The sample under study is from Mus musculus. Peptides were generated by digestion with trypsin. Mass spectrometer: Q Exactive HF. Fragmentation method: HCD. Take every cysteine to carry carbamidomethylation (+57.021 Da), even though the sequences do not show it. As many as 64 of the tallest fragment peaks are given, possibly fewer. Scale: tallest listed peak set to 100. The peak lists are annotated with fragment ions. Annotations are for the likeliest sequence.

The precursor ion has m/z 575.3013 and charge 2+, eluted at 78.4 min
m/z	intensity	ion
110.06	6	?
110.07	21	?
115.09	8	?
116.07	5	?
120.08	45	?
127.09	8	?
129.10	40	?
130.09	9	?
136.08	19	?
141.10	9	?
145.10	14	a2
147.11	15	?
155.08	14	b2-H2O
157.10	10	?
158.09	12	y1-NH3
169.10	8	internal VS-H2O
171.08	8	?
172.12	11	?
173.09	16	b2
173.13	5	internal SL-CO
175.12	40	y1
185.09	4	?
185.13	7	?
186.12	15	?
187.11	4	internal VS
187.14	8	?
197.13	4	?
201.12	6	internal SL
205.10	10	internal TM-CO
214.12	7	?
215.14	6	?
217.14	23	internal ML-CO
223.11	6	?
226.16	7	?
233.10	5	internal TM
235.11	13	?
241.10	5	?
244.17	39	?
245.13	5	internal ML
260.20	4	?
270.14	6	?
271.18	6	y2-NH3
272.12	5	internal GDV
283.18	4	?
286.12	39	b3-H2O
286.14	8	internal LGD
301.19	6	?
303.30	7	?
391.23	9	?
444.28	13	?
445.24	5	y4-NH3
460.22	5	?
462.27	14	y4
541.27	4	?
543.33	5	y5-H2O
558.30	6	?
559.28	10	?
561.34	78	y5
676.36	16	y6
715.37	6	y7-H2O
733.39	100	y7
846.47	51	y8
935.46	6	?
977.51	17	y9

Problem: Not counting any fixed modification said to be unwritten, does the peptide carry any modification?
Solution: None to report.

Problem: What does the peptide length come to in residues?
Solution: The peptide has 11 residues.

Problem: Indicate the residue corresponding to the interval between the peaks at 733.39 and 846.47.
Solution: The residue mass of leucine or isoleucine (L/I) is 113.08, which matches the gap of 113.08.

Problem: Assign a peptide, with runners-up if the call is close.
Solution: ATMLGDVSSLR [0.99]

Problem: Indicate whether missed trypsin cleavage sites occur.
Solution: It has none.

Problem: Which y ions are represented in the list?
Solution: y1, y4, y5, y6, y7, y8 and y9.